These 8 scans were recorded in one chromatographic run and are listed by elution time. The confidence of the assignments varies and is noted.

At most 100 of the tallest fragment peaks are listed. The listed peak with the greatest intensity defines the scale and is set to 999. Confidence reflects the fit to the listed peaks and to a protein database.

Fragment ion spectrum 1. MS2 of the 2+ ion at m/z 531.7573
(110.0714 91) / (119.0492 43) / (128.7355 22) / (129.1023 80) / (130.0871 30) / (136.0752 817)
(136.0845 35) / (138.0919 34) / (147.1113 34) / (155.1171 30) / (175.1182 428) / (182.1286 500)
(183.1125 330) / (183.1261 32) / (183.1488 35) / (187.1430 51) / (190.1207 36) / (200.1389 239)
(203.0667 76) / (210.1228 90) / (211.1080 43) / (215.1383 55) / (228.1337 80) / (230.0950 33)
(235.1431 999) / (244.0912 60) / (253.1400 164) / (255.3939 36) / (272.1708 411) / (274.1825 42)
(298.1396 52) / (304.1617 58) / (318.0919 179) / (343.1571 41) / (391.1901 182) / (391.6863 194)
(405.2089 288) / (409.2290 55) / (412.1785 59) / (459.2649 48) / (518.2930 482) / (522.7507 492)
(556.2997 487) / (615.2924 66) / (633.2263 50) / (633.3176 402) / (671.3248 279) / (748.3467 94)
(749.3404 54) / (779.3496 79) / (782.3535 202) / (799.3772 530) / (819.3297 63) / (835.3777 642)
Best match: QVSDDLTER
Estimated probability: 90%
Mods: none
Precursor mass error: +1.1 ppm
Assignments: 175.12 y1, 200.14 a2, 210.12 b2-H2O, 211.11 b2-NH3, 228.13 b2, 298.14 b3-NH3, 304.16 y2, 318.09 SDD internal, 405.21 y3, 412.18 b4-H2O, 518.29 y4, 522.75 precursor-H2O++, 633.32 y5, 748.35 y6, 835.38 y7

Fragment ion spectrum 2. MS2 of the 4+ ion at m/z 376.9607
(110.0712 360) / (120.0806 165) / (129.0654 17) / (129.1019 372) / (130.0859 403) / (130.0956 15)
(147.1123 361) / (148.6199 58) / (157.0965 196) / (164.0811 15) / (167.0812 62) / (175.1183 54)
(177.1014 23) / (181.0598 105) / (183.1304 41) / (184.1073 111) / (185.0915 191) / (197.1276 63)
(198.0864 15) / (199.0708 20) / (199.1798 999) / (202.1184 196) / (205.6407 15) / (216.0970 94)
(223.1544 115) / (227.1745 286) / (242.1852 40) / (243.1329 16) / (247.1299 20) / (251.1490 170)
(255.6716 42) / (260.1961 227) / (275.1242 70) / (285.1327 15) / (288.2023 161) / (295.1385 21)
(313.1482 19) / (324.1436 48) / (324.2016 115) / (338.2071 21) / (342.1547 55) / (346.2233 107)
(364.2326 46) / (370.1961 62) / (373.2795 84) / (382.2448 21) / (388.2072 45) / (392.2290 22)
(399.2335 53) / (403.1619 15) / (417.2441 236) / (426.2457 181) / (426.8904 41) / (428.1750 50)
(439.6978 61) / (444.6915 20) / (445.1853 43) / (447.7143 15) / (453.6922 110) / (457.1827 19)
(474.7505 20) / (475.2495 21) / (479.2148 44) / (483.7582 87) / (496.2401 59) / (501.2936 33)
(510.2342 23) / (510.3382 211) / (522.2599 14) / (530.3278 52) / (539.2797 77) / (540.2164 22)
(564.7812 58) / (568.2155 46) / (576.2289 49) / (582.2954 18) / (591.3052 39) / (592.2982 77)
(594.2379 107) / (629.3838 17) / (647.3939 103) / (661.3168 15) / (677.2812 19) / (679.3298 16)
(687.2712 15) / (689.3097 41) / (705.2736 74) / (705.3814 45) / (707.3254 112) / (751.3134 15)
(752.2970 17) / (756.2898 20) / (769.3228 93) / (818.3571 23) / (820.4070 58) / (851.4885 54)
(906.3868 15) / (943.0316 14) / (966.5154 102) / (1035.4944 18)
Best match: LLPSQN[Deamidated]GFHHILK
Estimated probability: 99%
Mods: deamidation on N6
Precursor mass error: -4.0 ppm
Taxon: Homo sapiens
Assignments: 110.07 imm(H), 120.08 imm(F), 129.10 y1-H2O, 130.09 y1-NH3, 147.11 y1, 157.10 PS-CO internal, 167.08 PS-H2O internal, 185.09 PS internal, 198.09 SQ-H2O internal, 199.18 a2, 216.10 SQ internal, 223.15 HI-CO internal, 227.17 b2, 242.19 y2-H2O, 247.13 HH-CO internal, 251.15 HI internal, 255.67 y4++, 260.20 y2, 275.12 HH internal, 285.13 FH internal, 295.14 PSQ-H2O internal, 313.15 PSQ internal, 324.20 y5++, 342.15 GFH internal, 364.23 HIL internal, 373.28 y3, 388.21 HHI internal, 426.25 y7++, 426.89 y11+++, 428.18 PSQN[Deamidated] internal, 457.18 N[Deamidated]GFH internal, 475.25 y8-NH3++, 479.21 GFHH internal, 483.76 y8++, 501.29 HHIL internal, 510.34 y4, 539.28 y9-NH3++, 582.30 y10-H2O++, 591.31 y10++, 647.39 y5, 851.49 y7, 966.52 y8

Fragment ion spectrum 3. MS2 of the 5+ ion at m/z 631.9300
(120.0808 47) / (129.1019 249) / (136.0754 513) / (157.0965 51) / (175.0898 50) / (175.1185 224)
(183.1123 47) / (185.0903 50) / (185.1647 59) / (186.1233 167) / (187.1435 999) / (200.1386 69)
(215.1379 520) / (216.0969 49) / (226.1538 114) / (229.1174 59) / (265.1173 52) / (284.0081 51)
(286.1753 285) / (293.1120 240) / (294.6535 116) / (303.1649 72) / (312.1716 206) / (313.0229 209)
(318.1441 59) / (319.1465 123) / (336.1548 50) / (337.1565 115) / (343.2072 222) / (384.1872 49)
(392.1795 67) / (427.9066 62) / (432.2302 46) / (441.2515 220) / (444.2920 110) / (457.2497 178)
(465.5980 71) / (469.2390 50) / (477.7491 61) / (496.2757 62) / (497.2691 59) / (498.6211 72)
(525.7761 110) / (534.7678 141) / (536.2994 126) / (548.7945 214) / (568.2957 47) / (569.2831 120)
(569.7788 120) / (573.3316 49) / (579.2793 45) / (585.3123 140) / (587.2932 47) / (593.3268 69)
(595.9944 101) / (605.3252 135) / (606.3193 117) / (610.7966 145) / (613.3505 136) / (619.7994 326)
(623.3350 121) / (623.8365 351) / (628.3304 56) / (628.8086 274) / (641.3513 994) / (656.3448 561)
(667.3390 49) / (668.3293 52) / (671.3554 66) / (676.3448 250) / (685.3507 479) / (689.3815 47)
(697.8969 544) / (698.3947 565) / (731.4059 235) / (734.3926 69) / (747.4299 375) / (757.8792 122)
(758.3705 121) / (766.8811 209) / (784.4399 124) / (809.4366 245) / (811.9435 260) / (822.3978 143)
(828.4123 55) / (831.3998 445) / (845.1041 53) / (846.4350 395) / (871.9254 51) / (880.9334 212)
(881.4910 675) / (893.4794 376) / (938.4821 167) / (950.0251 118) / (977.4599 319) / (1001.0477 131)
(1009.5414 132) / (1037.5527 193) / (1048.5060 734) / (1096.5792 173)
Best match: KRNHSPSFNSTIYEVIGKSQPKAQNPAR picked at isotope +1
Estimated probability: 90%
Mods: none
Taxon: Homo sapiens
Assignments: 120.08 imm(F), 136.08 imm(Y), 157.10 SP-CO internal, 175.12 y1, 185.09 SP internal, 186.12 GK internal, 187.14 TI-CO internal, 200.14 KA internal, 215.14 TI internal, 216.10 SQ internal, 226.15 PK internal, 229.12 EV internal, 265.12 YE-CO internal, 293.11 YE internal, 303.16 b5-H2O++, 312.17 b5++, 343.21 y3, 392.18 YEV internal, 427.91 y12+++, 441.25 y8++, 457.25 y4, 465.60 y13+++, 469.24 b8-NH3++, 477.75 b8++, 498.62 y14+++, 534.77 b9++, 536.30 b4, 548.79 y10++, 569.28 b10-H2O++, 585.31 y5, 595.99 y16+++, 605.33 b5-H2O, 619.80 b11-H2O++, 623.34 b5, 628.33 precursor-NH3^5, 628.81 b11++, 641.35 y12++, 656.34 y6, 676.34 b12-H2O++, 685.35 b12++, 689.38 y13-NH3++, 697.90 y13++, 698.39 y13++ 13C, 734.39 y20+++, 747.43 y14++, 757.88 b13-H2O++, 758.37 b13-NH3++, 766.88 b13++, 784.44 y7, 811.94 y15++, 822.40 b14-H2O++, 831.40 b14++, 871.93 b15-H2O++, 880.93 b15++, 881.49 y8, 893.48 y16++, 950.03 y17++, 1009.54 y9, 1096.58 y10

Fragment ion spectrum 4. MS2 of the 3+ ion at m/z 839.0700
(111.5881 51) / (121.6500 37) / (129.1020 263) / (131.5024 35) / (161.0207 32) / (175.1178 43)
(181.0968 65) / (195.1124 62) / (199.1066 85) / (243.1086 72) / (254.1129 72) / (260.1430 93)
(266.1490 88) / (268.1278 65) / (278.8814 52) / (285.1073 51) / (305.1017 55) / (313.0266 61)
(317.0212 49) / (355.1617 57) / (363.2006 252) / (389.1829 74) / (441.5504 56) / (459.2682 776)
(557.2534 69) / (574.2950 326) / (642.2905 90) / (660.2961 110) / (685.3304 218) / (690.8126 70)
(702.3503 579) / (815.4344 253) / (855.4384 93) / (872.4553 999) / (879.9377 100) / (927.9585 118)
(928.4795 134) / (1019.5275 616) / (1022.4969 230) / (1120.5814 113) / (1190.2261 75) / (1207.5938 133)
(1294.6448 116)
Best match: MKEPSSPPPAPTSSTFGLQDGNLR picked at isotope +1
Estimated probability: 90%
Mods: none
Taxon: Homo sapiens
Assignments: 175.12 y1, 181.10 PT-H2O internal, 195.11 PP internal, 199.11 PT internal, 260.14 b2, 266.15 PPA internal, 363.20 PPPA internal, 389.18 b3, 459.27 y4, 574.30 y5, 642.29 b6-H2O, 660.30 b6, 685.33 y6-NH3, 702.35 y6, 815.43 y7, 855.44 y8-NH3, 872.46 y8, 927.96 y18++, 1019.53 y9, 1022.50 b10, 1120.58 y10, 1207.59 y11, 1294.64 y12

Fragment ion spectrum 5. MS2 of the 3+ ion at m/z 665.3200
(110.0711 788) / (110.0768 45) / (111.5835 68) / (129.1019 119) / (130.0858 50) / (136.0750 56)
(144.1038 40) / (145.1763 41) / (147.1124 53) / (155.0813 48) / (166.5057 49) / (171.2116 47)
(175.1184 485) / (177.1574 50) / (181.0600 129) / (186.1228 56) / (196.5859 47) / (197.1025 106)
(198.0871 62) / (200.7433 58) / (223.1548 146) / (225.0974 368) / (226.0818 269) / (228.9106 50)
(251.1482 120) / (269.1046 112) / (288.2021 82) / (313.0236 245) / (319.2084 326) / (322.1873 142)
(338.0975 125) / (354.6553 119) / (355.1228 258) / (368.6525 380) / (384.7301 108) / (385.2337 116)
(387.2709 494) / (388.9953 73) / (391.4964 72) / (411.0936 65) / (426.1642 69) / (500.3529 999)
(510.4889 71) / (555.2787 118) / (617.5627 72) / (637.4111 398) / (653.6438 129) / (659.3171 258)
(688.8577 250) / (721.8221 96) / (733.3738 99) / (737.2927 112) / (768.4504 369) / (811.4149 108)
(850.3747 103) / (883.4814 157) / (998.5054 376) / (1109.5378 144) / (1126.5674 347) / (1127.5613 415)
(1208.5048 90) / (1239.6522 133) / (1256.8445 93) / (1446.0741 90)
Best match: QNEASSHIQDDMHLVIR picked at isotope +1
Estimated probability: 90%
Mods: none
Taxon: Homo sapiens
Assignments: 110.07 imm(H), 175.12 y1, 223.15 HI-CO internal, 225.10 b2-H2O, 226.08 b2-NH3, 251.15 HI internal, 269.10 MH internal, 288.20 y2, 319.21 y5++, 355.12 b3-NH3, 368.65 b7-H2O++, 384.73 y6++, 385.23 y6++ 13C, 387.27 y3, 426.16 b4-NH3, 500.35 y4, 555.28 y9-NH3++, 637.41 y5, 659.32 precursor-NH3+++, 688.86 y11++, 737.29 b7-NH3, 768.45 y6, 811.41 y14++, 850.37 b8-NH3, 883.48 y7, 998.51 y8, 1109.54 y9-NH3, 1126.57 y9, 1127.56 y9 13C, 1239.65 y10

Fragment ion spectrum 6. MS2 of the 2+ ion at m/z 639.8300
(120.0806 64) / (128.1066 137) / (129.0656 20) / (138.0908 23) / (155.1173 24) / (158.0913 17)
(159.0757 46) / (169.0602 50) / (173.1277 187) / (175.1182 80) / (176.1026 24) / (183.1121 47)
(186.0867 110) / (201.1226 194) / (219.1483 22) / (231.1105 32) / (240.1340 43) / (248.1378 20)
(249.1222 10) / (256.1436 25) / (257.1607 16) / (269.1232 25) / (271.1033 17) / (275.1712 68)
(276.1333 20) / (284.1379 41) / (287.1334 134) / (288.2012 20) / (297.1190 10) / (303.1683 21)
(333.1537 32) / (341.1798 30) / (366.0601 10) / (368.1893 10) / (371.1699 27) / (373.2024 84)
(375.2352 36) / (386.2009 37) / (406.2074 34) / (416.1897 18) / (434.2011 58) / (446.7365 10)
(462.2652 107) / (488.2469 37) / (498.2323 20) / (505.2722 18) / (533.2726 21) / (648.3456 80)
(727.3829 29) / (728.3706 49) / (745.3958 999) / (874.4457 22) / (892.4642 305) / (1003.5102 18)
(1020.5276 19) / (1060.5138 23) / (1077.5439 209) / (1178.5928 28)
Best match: VTGQFPWSSLR picked at isotope +1
Estimated probability: 90%
Mods: none
Taxon: Homo sapiens
Assignments: 120.08 imm(F), 158.09 y1-NH3, 159.08 TG internal, 173.13 a2, 175.12 y1, 183.11 b2-H2O, 186.09 GQ internal, 201.12 b2, 240.13 b3-H2O, 248.14 QF-CO internal, 256.14 PW-CO internal, 269.12 TGQ-H2O internal, 276.13 QF internal, 284.14 PW internal, 287.13 TGQ internal, 288.20 y2, 333.15 GQF internal, 368.19 b4-H2O, 371.17 PWS internal, 373.20 y6++, 375.24 y3, 386.20 b4, 434.20 TGQF internal, 446.74 y7++, 462.27 y4, 505.27 a5, 533.27 b5, 648.35 y5, 727.38 y6-H2O, 728.37 y6-NH3, 745.40 y6, 874.45 y7-H2O, 892.46 y7, 1020.53 y8, 1060.51 y9-NH3, 1077.54 y9, 1178.59 y10

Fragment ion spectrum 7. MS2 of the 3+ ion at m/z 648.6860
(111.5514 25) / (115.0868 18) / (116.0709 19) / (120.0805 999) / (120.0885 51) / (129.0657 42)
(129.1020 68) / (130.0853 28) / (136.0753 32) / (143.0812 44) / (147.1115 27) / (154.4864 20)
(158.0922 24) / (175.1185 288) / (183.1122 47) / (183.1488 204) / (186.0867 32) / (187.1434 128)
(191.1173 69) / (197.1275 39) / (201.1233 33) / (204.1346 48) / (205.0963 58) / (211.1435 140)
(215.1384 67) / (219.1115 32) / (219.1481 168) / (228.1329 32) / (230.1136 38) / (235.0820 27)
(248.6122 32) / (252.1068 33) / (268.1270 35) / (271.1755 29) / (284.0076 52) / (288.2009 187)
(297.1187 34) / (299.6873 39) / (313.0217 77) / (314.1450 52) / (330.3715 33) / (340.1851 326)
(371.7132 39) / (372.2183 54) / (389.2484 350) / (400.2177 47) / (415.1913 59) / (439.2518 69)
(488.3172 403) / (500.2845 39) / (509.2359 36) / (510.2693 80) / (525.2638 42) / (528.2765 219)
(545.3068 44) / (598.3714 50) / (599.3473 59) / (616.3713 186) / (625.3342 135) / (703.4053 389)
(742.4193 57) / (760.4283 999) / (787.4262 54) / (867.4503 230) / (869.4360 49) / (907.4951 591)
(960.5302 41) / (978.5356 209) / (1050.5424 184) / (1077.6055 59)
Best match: ITQGQPLEVAFGSQVTLR
Estimated probability: 99%
Mods: none
Precursor mass error: -5.9 ppm
Taxon: Homo sapiens
Assignments: 120.08 imm(F), 158.09 y1-NH3, 175.12 y1, 183.11 VT-H2O internal, 183.15 PL-CO internal, 186.09 QG internal, 187.14 a2, 191.12 AF-CO internal, 197.13 b2-H2O, 201.12 VT internal, 205.10 FG internal, 211.14 PL internal, 215.14 b2, 219.11 AF internal, 228.13 QV internal, 230.11 TQ internal, 271.18 y2-NH3, 288.20 y2, 299.69 y5-H2O++, 314.15 QGQ internal, 340.19 PLE internal, 371.71 y7-H2O++, 372.22 y3-NH3, 389.25 y3, 400.22 b4, 415.19 TQGQ internal, 439.25 PLEV internal, 488.32 y4, 500.28 a5, 510.27 b5-H2O, 528.28 b5, 598.37 y5-H2O, 599.35 y5-NH3, 616.37 y5, 625.33 b6, 703.41 y6, 742.42 y7-H2O, 760.43 y7, 867.45 b8, 907.50 y8, 960.53 y9-H2O, 978.54 y9, 1077.61 y10

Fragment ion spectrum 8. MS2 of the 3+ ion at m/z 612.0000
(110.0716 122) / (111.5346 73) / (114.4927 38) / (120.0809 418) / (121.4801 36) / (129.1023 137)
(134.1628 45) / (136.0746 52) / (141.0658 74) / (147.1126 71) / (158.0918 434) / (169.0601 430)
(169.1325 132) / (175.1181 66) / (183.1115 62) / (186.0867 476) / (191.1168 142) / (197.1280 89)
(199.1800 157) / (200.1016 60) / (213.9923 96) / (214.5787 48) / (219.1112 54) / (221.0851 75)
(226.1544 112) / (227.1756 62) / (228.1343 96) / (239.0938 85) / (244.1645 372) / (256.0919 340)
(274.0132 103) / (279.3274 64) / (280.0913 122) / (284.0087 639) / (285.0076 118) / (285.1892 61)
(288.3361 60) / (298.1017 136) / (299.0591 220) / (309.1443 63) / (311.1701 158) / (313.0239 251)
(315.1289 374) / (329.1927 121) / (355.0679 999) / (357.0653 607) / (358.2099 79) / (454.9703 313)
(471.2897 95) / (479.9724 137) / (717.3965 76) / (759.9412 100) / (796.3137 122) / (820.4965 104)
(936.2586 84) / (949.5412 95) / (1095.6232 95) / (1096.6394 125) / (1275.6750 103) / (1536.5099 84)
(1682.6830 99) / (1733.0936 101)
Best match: NAEPVNLFQHLVLNPK picked at isotope +1
Estimated probability: 70%
Could also be: NAEPVN[Deamidated]LFQHLVLNPK (prob. 15%); NAEPVNLFQ[Deamidated]HLVLNPK (prob. 10%)
Taxon: Homo sapiens
Assignments (top candidate): 110.07 imm(H), 120.08 imm(F), 129.10 y1-H2O, 147.11 y1, 158.09 a2, 169.06 b2-NH3, 186.09 b2, 226.15 y2-H2O, 244.16 y2, 298.10 b3-NH3, 311.17 PVN internal, 315.13 b3, 358.21 y3, 471.29 y4, 759.94 y13++, 820.50 y7, 1095.62 y9

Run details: Taxonomy: Homo sapiens. Proteolysis was carried out with trypsin. Peptide fragmentation: HCD.